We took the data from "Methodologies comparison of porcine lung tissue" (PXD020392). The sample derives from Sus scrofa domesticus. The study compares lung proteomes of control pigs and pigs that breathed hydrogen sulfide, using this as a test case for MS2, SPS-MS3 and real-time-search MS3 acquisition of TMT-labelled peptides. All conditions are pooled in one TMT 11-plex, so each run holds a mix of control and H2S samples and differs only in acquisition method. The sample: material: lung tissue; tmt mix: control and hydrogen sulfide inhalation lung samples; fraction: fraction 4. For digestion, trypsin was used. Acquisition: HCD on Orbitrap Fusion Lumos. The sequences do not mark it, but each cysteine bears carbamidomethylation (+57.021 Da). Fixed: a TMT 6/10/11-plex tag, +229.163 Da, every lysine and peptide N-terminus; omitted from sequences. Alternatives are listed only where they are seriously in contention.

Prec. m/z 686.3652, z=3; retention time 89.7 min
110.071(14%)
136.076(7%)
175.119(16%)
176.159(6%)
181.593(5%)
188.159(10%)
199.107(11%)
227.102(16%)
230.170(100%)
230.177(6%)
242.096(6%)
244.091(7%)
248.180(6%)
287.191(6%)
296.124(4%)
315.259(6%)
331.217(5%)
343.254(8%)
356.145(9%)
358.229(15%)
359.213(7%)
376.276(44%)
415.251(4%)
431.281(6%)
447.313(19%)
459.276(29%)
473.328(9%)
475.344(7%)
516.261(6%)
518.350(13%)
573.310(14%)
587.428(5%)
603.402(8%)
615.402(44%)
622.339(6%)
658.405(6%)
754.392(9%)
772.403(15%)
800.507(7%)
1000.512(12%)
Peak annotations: y(1) = 376.276, y(2) = 447.313, y(3) = 518.350, y(4) = 615.402, b(1) = 287.191, b(2) = 358.229, b(3) = 459.276, b(6) = 772.403, b(8) = 1000.512, b(6)-H2O = 754.392, a(3) = 431.281, int. PEE = 356.145, whole tag = 230.170
Candidate: GATPESLDSPEEPAAK (0.99)
Modifications: only the fixed ones; Chemical formula: C83[13C]8H147N19[15N]2O32; Matched intensity: 60%; Observed mass: 2056.074 Da; Residues whose order the peaks leave open: P4-S6, L7-D8, S9-E12